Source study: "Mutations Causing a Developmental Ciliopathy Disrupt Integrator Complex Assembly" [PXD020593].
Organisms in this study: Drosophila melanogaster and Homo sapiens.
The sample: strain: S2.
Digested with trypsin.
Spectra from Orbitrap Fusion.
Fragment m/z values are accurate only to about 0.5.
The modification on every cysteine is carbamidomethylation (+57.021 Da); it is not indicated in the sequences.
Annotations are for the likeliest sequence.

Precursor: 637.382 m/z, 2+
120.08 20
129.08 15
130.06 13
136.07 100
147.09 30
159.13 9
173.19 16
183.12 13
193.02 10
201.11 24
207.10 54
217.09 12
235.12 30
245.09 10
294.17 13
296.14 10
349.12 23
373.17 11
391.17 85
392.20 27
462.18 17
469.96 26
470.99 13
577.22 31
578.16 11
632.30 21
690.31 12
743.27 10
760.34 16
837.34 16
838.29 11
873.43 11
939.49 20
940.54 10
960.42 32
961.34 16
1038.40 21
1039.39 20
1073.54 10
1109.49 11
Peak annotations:
- y(1) +K, 147.09
- y(3) +AM, 349.12
- y(4) +I, 462.18
- y(6) +GI, 632.30
- y(7) +Q, 760.34
- y(8) +L, 873.43
- y(9) +S, 960.42
- y(10) +I, 1073.54
- b(2) +IS, 201.11
- y(1)-H2O, 129.08
- b(2)-H2O, 183.12
- b(3)-H2O, 296.14
- b(11)-H2O, 1109.49
- a(2), 173.19
- a(4), 373.17
- y(9) isotope, 961.34
Possible identities:
1. ISISLQGIIAMK, probability 0.99
Modified residues: none
Formula: C57H104N14O16S
Matched intensity: 32%
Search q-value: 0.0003
Source protein: ATP-dependent DNA helicase II subunit 2 (ku80, L0CQ20)
Protein positions: 234-245
Taxon: Drosophila melanogaster
Observed mass: 1272.749 Da